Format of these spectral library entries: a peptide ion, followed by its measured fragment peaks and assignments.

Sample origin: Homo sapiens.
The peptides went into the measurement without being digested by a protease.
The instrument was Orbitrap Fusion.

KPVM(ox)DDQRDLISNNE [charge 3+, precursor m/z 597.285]
```
(102.054 0.09) (immonium E)
(110.071 0.03)
(127.086 0.02)
(127.665 0.02)
(129.102 0.11)
(130.050 0.03) (y1-18)
(148.060 0.07) (y1)
(153.256 0.02)
(157.131 0.02)
(169.133 0.05)
(173.473 0.34)
(185.056 0.05)
(193.620 0.02)
(201.123 0.05) (internal IS)
(202.082 0.04) (internal SN)
(203.066 0.03)
(210.562 0.02)
(215.139 0.02)
(222.883 0.02)
(226.154 0.03) (b2)
(239.168 0.02)
(245.076 0.03) (y2-17)
(245.880 0.02)
(249.306 0.02)
(262.102 0.04) (y2)
(263.748 0.02)
(300.083 0.03)
(303.602 0.03)
(304.702 0.02)
(314.454 0.02)
(357.068 0.16)
(383.119 0.12)
(411.114 0.13)
(551.755 0.05)
(607.306 0.04)
(626.360 0.04)
(629.634 0.06)
(650.336 0.06)
(650.841 0.10)
(655.827 0.04) (b11-17^2)
(664.839 0.14)
(667.645 0.04)
(670.960 0.04)
(676.352 0.05)
(682.643 0.03)
(698.848 0.11) (b12-18^2)
(702.310 0.06) (b6)
(724.372 0.03)
(733.377 0.04)
(756.373 0.03)
(781.396 0.07)
(790.396 0.06)
(1064.336 0.04)
(1101.495 0.51) (b9)
(1186.587 0.20) (a10)
(1214.582 1.00) (b10)
(1243.108 0.04)
(1263.665 0.19) (b11-64)
(1327.666 0.73) (b11)
(1414.697 0.25) (b12)
(1528.750 0.48) (b13)
(1642.780 0.11) (b14)
(1643.783 0.15) (b14 iso1)
(2159.010 0.10)
```
ID confidence: high, 99%

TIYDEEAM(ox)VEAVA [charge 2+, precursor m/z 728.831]
```
(102.055 0.10) (immonium E)
(136.076 0.05) (immonium Y)
(140.613 0.01)
(143.118 0.10)
(171.113 0.03) (y2-18)
(173.470 0.14)
(187.144 0.58) (a2)
(189.123 0.19) (y2)
(195.748 0.01)
(201.087 0.08) (internal EA)
(201.123 0.02) (internal VE-28)
(207.408 0.02)
(209.933 0.02)
(215.139 0.30) (b2)
(219.079 0.02) (internal AM(ox))
(229.118 0.07) (internal VE)
(245.076 0.03) (internal DE)
(247.110 0.02) (internal M(ox)V)
(260.818 0.02)
(272.143 0.02)
(297.905 0.02)
(300.156 0.08) (internal VEA)
(330.111 0.02)
(376.153 0.03) (internal M(ox)VE)
(408.139 0.02) (internal YDE)
(447.190 0.14) (internal EAM(ox)V)
(477.168 0.02) (internal EEAM(ox))
(518.226 0.03)
(534.727 0.04)
(537.185 0.04) (internal YDEE)
(569.014 0.03)
(608.215 0.03)
(620.222 0.02)
(622.272 0.02) (b5)
(662.045 0.12)
(691.259 0.10)
(708.761 0.03)
(717.449 0.02)
(733.306 0.06) (b6-18)
(737.241 0.04)
(751.310 0.05) (b6)
(755.254 0.19)
(804.337 0.16) (b7-18)
(822.351 0.29) (b7)
(837.174 0.09)
(838.294 0.03)
(854.324 0.12)
(887.383 0.03)
(905.387 0.05) (b8-64)
(919.362 0.03)
(951.376 0.28) (b8-18)
(969.387 1.00) (b8)
(983.360 0.16)
(990.412 0.05)
(1004.448 0.04)
(1024.228 0.04)
(1031.425 0.03)
(1050.441 0.05) (b9-18)
(1054.403 0.10)
(1068.456 0.20) (b9)
(1133.492 0.05) (b10-64)
(1161.485 0.04)
(1197.498 0.09) (b10)
(1449.447 0.04)
```
ID confidence: high, 99%

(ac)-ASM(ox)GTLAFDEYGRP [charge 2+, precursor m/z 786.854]
```
(101.016 0.01)
(113.513 0.02)
(118.371 0.02)
(120.411 0.02)
(125.328 0.02)
(132.102 0.02)
(134.267 0.02)
(134.647 0.02)
(135.619 0.02)
(153.065 0.02)
(155.048 0.02)
(166.566 0.02)
(173.469 0.22)
(173.479 0.06)
(185.223 0.02)
(202.451 0.02)
(203.761 0.03)
(212.548 0.02)
(219.134 0.03)
(268.332 0.03)
(292.146 0.03)
(308.604 0.03)
(329.193 0.06) (y3)
(330.111 0.06) (b3-18)
(348.122 0.03) (b3)
(375.133 0.06)
(397.134 0.03)
(405.143 0.05) (b4)
(442.187 0.03)
(488.180 0.22) (b5-18)
(492.255 0.15) (y4)
(506.190 0.05) (b5)
(519.044 0.03)
(536.317 0.03)
(539.264 0.03)
(601.264 0.14) (b6-18)
(603.294 0.04)
(621.298 0.19) (y5)
(725.143 0.04)
(736.322 0.27) (y6)
(764.907 0.04)
(766.147 0.06)
(793.329 0.05)
(839.363 0.05)
(844.889 0.04)
(857.385 0.06)
(883.391 0.69) (y7)
(954.429 1.00) (y8)
(1067.512 0.52) (y9)
(1168.562 0.14) (y10)
(1207.577 0.17) (y11-18)
(1225.584 0.43) (y11)
(1384.389 0.07)
```
ID confidence: high, 99%